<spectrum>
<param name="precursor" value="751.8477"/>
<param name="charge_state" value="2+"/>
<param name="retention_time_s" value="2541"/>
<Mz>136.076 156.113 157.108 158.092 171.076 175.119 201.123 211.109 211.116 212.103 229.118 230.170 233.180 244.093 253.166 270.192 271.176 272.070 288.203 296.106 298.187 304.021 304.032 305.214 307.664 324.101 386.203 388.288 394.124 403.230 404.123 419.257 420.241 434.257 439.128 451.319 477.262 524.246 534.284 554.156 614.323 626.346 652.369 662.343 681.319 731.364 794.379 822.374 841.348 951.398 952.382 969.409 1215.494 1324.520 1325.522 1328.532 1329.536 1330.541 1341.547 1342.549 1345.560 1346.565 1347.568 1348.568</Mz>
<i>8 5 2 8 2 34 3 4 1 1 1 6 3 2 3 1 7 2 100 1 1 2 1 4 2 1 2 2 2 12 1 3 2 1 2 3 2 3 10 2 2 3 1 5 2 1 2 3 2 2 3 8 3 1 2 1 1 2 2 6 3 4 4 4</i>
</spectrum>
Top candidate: [TMTpro]-NDQC[Carbamidomethyl]YDDIR - near certain, 99%
Molecular formula: C55[13C]7H96N16[15N]2O23S | Calculated mass: 1501.6792 Da | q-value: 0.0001 | Protein match: Coronin (Coro1c, A6J220) | Precursor neutral mass: 1501.681 Da | Residues whose order the peaks leave open: Y5-D6
Labelled peaks: imm(Y) 136.08, y1-H2O 157.11, y1-NH3 158.09, y1 175.12, internal DI-CO 201.12, internal DI 229.12, internal DQ 244.09, y2-H2O 270.19, y2-NH3 271.18, y2 288.20, internal C[Carbamidomethyl]Y-CO 296.11, whole tag 305.21, internal C[Carbamidomethyl]Y 324.10, y3-NH3 386.20, internal YDD 394.12, y3 403.23, internal DQC[Carbamidomethyl] 404.12, b1 419.26, internal C[Carbamidomethyl]YD 439.13, b2 534.28, internal C[Carbamidomethyl]YDD 554.16, b3 662.34, y5 681.32, a4 794.38, b4 822.37, y6 841.35, y7-H2O 951.40, y7-NH3 952.38, y7 969.41, b7 1215.49

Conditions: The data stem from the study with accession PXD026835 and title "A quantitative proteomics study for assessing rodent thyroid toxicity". Species: Rattus norvegicus. Sample conditions: strain: Wistar (RjHan:WI), male; material: liver; fraction: 2. Enzyme: trypsin. Instrument: Q Exactive HF; fragmentation: HCD.